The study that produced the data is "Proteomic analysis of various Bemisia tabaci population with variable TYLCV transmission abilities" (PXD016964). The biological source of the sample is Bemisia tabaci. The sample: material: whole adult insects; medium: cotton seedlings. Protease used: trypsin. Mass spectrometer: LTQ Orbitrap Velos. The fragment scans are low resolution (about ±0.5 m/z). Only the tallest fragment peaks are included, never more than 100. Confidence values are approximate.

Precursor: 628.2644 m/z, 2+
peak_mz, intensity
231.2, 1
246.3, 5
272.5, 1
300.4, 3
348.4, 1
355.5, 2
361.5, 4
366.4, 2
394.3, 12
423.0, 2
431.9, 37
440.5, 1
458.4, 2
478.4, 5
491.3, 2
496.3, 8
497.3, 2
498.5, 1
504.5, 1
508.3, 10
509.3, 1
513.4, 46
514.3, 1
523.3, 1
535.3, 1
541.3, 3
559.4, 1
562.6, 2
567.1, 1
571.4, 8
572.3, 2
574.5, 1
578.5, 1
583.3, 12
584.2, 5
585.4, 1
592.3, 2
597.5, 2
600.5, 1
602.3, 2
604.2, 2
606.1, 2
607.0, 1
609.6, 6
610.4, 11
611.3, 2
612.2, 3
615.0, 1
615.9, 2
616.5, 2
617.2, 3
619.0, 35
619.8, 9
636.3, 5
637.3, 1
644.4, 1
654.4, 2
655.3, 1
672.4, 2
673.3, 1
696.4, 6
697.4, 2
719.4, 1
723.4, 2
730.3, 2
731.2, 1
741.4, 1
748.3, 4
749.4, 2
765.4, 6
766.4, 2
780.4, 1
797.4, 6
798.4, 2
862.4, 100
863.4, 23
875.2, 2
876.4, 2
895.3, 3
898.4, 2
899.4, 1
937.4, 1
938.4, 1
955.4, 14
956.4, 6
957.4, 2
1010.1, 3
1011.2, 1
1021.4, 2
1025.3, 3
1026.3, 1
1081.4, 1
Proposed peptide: DDYPEQFDAR [confident, 99%]
Molecular formula: C54H74N14O21; Precursor mass error: -0.8 ppm; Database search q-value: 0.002; Precursor neutral mass: 1254.514 Da; Peptide ends: one end was not made by the enzyme; Residues the ladder does not order: A9-R10
Identified fragments: y(2) at 246.3; y(4) at 508.3; y(5) at 636.3; y(6) at 765.4; y(7) at 862.4; y(7)++ at 431.9; y(8)++ at 513.4; b(3) at 394.3; b(7) at 895.3; b(6)-H2O at 730.3; prec-H2O++ at 619.0; y(4) M+1 at 509.3; y(5) M+1 at 637.3; y(6) M+1 at 766.4; y(7) M+1 at 863.4